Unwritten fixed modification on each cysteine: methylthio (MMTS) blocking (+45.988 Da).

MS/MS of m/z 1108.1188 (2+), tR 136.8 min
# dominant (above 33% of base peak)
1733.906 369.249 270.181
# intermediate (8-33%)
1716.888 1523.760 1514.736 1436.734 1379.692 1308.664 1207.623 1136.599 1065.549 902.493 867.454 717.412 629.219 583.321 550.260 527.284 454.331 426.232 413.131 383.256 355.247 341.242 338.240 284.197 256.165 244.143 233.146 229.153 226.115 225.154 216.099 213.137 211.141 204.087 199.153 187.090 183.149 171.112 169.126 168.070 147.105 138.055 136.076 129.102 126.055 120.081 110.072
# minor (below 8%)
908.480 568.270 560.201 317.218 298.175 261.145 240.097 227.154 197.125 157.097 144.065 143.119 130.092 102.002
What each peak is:
* 317.218 = y3
* 717.412 = y7
* 902.493 = y9
* 1065.549 = y10
* 1136.599 = y11
* 1207.623 = y12
* 1308.664 = y13
* 1436.734 = y15
* 1523.760 = y16
* 1733.906 = y18
* 867.454 = y18++
* 171.112 = b2
* 270.181 = b3
* 369.249 = b4
* 129.102 = y1-H2O
* 1716.888 = y18-NH3
* 143.119 = a2
* 157.097 = internal GV
* 183.149 = internal LP-CO
* 211.141 = internal LP
* 216.099 = internal QS
* 256.165 = internal GVV
* 298.175 = internal PLS
* 426.232 = internal PLSGA
* 527.284 = internal PLSGAT
* 136.076 = immonium Y
Peptide call: IGVVLPLSGATAAYGQSALEGIK (medium) or LGVVLPLSGATAAYGQSALEGIK (very low)

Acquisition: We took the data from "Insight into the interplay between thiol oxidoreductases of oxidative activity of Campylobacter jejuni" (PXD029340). Organism of origin: Campylobacter jejuni subsp. jejuni 81116. Digestion was done with trypsin. Measured on Q Exactive.